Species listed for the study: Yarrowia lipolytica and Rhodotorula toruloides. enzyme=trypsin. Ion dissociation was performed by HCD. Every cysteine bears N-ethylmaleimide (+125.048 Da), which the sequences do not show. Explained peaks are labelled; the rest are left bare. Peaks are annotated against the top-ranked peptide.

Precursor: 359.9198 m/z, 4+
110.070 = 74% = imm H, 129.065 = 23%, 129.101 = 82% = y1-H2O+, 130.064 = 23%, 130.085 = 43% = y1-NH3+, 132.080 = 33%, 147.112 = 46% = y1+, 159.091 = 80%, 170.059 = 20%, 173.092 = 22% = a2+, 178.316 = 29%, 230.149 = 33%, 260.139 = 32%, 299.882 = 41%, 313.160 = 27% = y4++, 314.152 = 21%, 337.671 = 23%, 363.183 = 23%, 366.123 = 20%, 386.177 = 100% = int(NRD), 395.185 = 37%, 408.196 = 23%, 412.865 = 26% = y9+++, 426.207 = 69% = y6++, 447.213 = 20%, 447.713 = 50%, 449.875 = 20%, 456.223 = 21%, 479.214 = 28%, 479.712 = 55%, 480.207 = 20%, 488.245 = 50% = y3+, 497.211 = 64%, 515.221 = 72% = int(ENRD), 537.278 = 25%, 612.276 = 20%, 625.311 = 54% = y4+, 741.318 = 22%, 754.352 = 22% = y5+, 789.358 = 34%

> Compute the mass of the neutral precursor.
With 1.00728 as the proton mass, (m/z − 1.00728) × 4 = 1435.650 Da.

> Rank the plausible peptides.
AENRDPEHCLK (very high)

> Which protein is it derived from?
NADH-ubiquinone oxidoreductase (AAT19DRAFT_15947, A0A061AH69, Rhodotorula toruloides), residues 60 to 70 (not unique: other genes encoding it, 2).